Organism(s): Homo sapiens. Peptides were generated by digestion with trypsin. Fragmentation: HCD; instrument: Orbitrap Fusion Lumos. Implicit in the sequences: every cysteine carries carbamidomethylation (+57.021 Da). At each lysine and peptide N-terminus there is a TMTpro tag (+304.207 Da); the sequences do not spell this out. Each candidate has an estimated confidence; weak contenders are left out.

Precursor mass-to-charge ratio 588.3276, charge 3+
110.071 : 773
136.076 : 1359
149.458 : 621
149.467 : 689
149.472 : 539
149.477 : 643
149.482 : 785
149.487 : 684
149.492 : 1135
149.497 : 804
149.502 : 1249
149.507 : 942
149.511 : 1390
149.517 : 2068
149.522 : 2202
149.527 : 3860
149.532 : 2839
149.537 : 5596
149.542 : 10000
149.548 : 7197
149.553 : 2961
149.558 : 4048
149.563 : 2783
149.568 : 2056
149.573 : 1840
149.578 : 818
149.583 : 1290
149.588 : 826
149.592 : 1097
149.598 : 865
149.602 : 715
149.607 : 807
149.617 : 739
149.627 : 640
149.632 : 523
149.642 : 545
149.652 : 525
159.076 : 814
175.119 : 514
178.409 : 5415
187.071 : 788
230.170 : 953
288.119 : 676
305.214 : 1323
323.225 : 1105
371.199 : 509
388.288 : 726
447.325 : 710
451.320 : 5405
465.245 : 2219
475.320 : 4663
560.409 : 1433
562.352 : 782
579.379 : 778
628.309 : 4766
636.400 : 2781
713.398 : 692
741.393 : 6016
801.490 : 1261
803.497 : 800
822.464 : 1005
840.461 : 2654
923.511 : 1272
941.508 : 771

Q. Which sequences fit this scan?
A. CYLVTGEGQK [confident]

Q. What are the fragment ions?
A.
- y1, 451.320
- y2, 579.379
- y3, 636.400
- y5, 822.464
- y6, 923.511
- b1, 465.245
- b2, 628.309
- b3, 741.393
- b4, 840.461
- b5, 941.508
- y2-NH3, 562.352
- a3, 713.398
- internal TGE, 288.119
- imm(Y), 136.076
- intact tag, 305.214

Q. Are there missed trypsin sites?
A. None.

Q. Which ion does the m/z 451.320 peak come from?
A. The ion y1 accounts for m/z 451.320: the last residue (K), charge 1+.

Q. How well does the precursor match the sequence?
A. m/z (calc) = 588.3266; error = +1.7 ppm.

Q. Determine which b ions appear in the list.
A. b1, b2, b3, b4 and b5.